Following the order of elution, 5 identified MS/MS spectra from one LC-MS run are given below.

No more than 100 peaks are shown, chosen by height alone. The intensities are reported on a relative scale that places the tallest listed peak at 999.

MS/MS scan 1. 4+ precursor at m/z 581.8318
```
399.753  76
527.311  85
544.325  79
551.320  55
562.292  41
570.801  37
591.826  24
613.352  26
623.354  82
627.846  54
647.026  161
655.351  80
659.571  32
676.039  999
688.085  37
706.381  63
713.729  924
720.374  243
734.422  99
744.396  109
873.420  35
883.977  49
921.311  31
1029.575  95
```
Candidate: GKISASESRLIESPAPGIISRR 0.90
Bonds covered: 9 of 21 | Source protein: ATP synthase subunit alpha, chloroplastic (atpA, P56757) | Protein positions: 120-141
Labelled peaks:
* 676.039 = y19(3+)
* 713.729 = y20(3+)
* 647.026 = y18(3+)
* 1029.575 = b10
* 527.311 = y10(2+)
* 623.354 = y17(3+)
* 655.351 = b7-H2O
* 399.753 = y7(2+)
* 551.320 = y15(3+)
* 627.846 = b12-NH3(2+)
* 591.826 = y11(2+)

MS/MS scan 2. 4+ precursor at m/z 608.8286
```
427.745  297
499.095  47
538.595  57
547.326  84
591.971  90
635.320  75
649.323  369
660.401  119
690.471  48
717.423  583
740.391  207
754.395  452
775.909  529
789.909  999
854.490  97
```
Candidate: NRLERLPC[+57.0215]GGGSPLAHGLTTAVR 0.90
Bonds covered: 5 of 22
Labelled peaks:
* 789.909 = b15(2+)
* 717.423 = y7
* 754.395 = b14(2+)
* 649.323 = b12(2+)
* 427.745 = y8(2+)
* 660.401 = y6
* 854.490 = y8

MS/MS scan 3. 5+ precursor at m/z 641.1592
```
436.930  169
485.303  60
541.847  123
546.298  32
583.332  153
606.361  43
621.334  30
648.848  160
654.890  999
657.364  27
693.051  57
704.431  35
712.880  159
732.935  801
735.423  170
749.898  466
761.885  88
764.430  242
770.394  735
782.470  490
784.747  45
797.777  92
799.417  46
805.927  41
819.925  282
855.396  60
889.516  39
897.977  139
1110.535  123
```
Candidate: GIMKPRPVSQAMQDVVGVPEIPRTQALKR 0.90
Bonds covered: 11 of 28
Labelled peaks:
* 654.890 = y11(2+)
* 732.935 = y13(2+)
* 770.394 = b14(2+)
* 782.470 = y14(2+)
* 819.925 = b15(2+)
* 436.930 = y11(3+)
* 648.848 = b12(2+)
* 712.880 = b13(2+)
* 583.332 = b11(2+)
* 897.977 = b17(2+)
* 541.847 = y9(2+)
* 761.885 = b14-NH3(2+)
* 485.303 = y8(2+)
* 606.361 = y10(2+)
* 889.516 = y16(2+)
* 704.431 = y12(2+)

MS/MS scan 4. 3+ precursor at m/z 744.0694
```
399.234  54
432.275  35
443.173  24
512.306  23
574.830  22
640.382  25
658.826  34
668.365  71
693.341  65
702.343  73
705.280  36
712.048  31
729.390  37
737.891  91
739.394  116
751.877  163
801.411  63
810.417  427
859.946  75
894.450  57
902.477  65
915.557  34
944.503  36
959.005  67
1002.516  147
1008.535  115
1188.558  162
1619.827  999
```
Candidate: IIADVVPSEEFDKNAGIKSVV 0.90
Bonds covered: 5 of 20
Labelled peaks:
* 1619.827 = y15
* 810.417 = y15(2+)
* 1002.516 = y19(2+)
* 859.946 = y16(2+)
* 801.411 = y15-H2O(2+)
* 432.275 = y4
* 915.557 = y9
* 443.173 = internal PSEE
* 512.306 = b5

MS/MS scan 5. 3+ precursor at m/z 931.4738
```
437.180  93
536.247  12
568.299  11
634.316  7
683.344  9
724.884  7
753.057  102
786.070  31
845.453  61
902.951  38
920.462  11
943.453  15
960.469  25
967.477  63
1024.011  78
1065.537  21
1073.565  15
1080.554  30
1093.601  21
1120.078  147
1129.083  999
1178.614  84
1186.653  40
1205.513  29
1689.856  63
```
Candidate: SYWVPLIEDSC[+57.0215]KQILDAARNTNAK 0.90
Bonds covered: 11 of 23 | Source protein: Small ribosomal subunit protein uS10c (RPS10, Q9LK61) | Protein positions: 101-124
Labelled peaks:
* 1129.083 = y20(2+)
* 1120.078 = y20-H2O(2+)
* 437.180 = b3
* 1178.614 = y21(2+)
* 1024.011 = y18(2+)
* 1689.856 = y15
* 967.477 = y17(2+)
* 845.453 = y8
* 1186.653 = y11
* 902.951 = y16(2+)
* 1080.554 = y19(2+)
* 960.469 = y9
* 943.453 = y9-NH3
* 1073.565 = y10
* 536.247 = b4
* 568.299 = internal PLIED

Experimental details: Sampled organism(s): Arabidopsis thaliana. Sample details: material: rosette leaf, StrepTactin affinity eluate. The protease used was trypsin. Acquired on Q Exactive.